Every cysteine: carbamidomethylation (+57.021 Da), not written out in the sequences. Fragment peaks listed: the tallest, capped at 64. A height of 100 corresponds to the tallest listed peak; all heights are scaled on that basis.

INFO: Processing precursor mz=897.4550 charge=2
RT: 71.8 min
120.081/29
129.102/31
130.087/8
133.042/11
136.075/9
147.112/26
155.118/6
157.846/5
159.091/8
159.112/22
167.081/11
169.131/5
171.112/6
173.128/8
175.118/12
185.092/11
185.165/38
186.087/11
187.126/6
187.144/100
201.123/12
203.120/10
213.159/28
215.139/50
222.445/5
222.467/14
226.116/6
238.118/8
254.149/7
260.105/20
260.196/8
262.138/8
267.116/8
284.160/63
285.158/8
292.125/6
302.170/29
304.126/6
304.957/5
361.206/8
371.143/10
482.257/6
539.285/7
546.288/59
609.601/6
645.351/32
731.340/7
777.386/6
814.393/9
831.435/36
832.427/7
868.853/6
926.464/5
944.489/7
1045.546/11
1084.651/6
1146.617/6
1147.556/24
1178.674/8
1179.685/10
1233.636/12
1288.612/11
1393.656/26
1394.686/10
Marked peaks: 147.112 = y1 +K; 262.138 = y2 +D; 361.206 = y3 +V; 546.288 = y5 +GQ; 645.351 = y6 +V; 831.435 = y7 +W; 1146.617 = y10 +TTL; 1233.636 = y11 +S; 1393.656 = y12 +C; 215.139 = b2 +TL; 302.170 = b3 +S; 129.102 = y1-H2O; 130.087 = y1-NH3; 284.160 = b3-H2O; 731.340 = b7-H2O; 187.144 = a2; 173.128 = internal-LS-CO; 186.087 = internal-GQ; 201.123 = internal-LS; 260.105 = internal-VC; 133.042 = imm(C(cam)); 159.091 = imm(W)
Rank 1: TLSVCSTTLWVGQVDK
Certainty: 99%
Modified residues: only the fixed ones
Elemental formula: C78H128N20O26S
Calculated monoisotopic mass: 1792.9029 Da
Mass error: -4.2 ppm
Share of listed intensity explained: 57%
Cleavages seen: 11 of 15
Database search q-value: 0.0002
Organism: Mus musculus
Precursor neutral mass: 1792.895 Da
Order not fixed by the main ion series: T1-L2, T7-L9, G12-Q13

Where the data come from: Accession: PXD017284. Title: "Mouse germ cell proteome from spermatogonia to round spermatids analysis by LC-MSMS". The biological material was derived from Mus musculus. Experimental condition: material: male germ cells; fraction: fraction 4. Digestion: trypsin. Fragment spectra were generated by HCD and measured on Q Exactive HF.